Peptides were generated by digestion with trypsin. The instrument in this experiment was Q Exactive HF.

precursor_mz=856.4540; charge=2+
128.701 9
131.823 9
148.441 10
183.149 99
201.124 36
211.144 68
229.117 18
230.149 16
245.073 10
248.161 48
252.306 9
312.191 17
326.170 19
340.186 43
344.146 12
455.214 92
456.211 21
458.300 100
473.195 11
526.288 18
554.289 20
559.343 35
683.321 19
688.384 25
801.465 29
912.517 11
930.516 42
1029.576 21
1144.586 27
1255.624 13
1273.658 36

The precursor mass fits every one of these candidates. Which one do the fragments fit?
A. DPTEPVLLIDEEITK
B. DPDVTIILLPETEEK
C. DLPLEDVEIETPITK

C - DLPLEDVEIETPITK. b and y ion matches: 1 for A, 0 for B and 11 for C.

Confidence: 0.99
Peak assignments: 183.149 is internal LP-CO | 201.124 is a2 | 211.144 is internal LP | 229.117 is b2 | 230.149 is y2-H2O | 248.161 is y2 | 312.191 is internal TPI | 326.170 is b3 | 340.186 is internal PLE | 344.146 is internal EDV | 455.214 is internal PLED | 458.300 is y4 | 559.343 is y5 | 683.321 is b6 | 688.384 is y6 | 801.465 is y7 | 930.516 is y8 | 1029.576 is y9 | 1255.624 is y11-H2O | 1273.658 is y11